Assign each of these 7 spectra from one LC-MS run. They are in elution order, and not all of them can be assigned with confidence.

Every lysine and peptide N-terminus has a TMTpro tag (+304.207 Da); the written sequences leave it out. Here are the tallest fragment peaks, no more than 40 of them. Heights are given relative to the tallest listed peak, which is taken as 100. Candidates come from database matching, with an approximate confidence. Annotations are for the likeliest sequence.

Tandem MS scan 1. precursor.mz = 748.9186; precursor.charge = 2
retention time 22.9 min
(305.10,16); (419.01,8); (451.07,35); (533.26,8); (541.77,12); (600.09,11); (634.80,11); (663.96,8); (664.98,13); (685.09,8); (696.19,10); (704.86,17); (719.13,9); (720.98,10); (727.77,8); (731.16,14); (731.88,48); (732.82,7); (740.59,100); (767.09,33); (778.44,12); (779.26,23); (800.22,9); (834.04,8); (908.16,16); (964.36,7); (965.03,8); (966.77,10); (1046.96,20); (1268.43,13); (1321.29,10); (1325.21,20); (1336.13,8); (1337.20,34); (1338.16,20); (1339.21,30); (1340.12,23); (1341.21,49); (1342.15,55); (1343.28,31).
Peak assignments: 451.07 y1 | 778.44 y5 | 719.13 b4 | 419.01 b1 | 533.26 b2 | 964.36 y7
Rank 1: NNGENGGVK (0.65) / none of these (0.35)
Precursor neutral mass: 1495.823 Da

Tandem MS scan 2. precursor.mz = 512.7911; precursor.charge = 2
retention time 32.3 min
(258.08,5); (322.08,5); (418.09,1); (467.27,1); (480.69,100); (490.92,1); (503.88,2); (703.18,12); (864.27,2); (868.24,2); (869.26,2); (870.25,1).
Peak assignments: no assignments
Rank 1: unidentified
Precursor neutral mass: 1023.568 Da

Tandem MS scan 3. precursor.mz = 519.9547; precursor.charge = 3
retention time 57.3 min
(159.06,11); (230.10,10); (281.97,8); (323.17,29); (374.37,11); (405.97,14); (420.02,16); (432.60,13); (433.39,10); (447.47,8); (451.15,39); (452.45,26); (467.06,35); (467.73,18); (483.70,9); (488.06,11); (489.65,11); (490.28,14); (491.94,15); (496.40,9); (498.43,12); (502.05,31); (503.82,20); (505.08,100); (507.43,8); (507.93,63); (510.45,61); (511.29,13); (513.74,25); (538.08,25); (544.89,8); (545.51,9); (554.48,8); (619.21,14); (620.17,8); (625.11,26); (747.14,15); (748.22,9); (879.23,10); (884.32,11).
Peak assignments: 505.08 b2 | 510.45 b6++ | 451.15 y1 | 467.06 b5++ | 625.11 y3 | 538.08 y2 | 747.14 b4 | 619.21 b3 | 405.97 y4++ or a1 | 374.37 b4++ | 159.06 imm. W | 748.22 b4 M+1
Rank 1: EANQWSSK (0.90)
Molecular formula: C56[13C]14H110N14[15N]4O21 | Precursor mass error: -1.4 ppm | Share of listed intensity explained: 45% | Bonds covered: 6 of 7 | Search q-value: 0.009 | Precursor neutral mass: 1556.842 Da

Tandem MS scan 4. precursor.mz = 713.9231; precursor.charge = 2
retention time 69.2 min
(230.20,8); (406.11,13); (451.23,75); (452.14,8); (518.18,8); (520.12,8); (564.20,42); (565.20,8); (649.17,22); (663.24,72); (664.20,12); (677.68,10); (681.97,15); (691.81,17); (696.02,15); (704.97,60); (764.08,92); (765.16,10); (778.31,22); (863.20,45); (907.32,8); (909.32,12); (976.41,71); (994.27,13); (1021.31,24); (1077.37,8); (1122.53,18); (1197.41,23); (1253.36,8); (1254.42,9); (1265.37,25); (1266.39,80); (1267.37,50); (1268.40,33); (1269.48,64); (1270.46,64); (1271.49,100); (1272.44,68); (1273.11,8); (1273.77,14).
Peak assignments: 764.08 b4 | 451.23 y1 | 663.24 y3 | 976.41 b6 | 704.97 precursor-H2O++ | 863.20 b5 | 564.20 y2 | 1021.31 y6 | 778.31 y4 | 649.17 b3 | 406.11 b1 | 664.20 y3 M+1 | 765.16 b4 M+1 | 520.12 b2 | 565.20 y2 M+1 | 452.14 y1 M+1 | 907.32 y5
Rank 1: TNEDVLK (0.95)
Molecular formula: C50[13C]14H109N11[15N]4O20 | Precursor mass error: -0.6 ppm | Share of listed intensity explained: 47% | Bonds covered: 6 of 6 | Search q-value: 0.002 | Precursor neutral mass: 1425.832 Da

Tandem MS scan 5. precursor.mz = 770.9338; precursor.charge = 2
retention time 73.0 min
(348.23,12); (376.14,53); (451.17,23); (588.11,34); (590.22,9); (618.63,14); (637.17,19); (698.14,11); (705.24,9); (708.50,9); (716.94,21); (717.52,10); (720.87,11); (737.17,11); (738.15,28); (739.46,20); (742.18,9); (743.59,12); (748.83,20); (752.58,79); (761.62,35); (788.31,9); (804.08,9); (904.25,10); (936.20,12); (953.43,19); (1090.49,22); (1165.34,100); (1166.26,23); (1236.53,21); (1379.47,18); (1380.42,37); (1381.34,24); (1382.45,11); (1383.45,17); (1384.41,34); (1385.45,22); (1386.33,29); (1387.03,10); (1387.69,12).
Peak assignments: 1165.34 y7 | 376.14 b1 | 761.62 precursor-H2O++ | 588.11 b3 | 738.15 y3 | 451.17 y1 | 1166.26 y7 M+1 | 1090.49 b7 | 953.43 y5 | 637.17 y2 | 348.23 a1 | 698.14 b4-H2O | 904.25 b6
Rank 1: APDQSTWK (0.70) / none of these (0.30)
Precursor neutral mass: 1539.853 Da

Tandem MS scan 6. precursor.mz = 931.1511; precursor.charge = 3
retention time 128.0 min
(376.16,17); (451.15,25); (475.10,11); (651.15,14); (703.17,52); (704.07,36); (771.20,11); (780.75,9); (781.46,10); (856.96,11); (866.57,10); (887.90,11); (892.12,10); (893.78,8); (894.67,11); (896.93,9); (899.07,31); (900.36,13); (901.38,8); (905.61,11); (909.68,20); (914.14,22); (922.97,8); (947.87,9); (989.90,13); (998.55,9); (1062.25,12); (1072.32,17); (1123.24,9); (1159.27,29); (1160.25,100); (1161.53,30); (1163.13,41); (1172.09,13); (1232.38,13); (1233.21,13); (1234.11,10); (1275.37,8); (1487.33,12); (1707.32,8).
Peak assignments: no assignments
Rank 1: not identified
Precursor neutral mass: 2790.431 Da

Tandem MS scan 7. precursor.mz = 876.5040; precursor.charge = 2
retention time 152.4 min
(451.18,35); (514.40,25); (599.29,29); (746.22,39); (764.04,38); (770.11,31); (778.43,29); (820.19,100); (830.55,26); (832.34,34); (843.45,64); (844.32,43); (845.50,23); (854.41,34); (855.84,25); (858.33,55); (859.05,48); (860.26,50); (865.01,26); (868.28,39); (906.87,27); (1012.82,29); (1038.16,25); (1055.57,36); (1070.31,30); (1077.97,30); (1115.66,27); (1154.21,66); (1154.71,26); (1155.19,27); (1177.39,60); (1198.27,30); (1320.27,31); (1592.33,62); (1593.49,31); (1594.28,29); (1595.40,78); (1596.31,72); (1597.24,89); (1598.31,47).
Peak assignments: no assignments
Rank 1: no reliable match
Precursor neutral mass: 1750.993 Da

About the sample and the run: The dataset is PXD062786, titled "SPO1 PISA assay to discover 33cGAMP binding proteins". The sample was obtained from Bacillus phage SPO1. Infected lysate plus ligand (200 µM) heated 48–58 °C; soluble fraction reduced, alkylated, precipitated, trypsin/LysC digested, TMTpro 16-plex labelled, pooled, high-pH fractionated (6); Orbitrap Eclipse with FAIMS, 180-min nanoLC, SPS-MS3 quantification. The sample: material: phage-infected cell lysate; extract: soluble protein after heat treatment (PISA); multiplexed conditions: buffer control, 3′3′-cGAMP 200 µM, 3′3′-cGG 200 µM; heat gradient 48–58 °C. enzyme=trypsin. Spectra from Orbitrap Eclipse, fragmentation method CID. The fragment scans are low resolution (about ±0.5 m/z).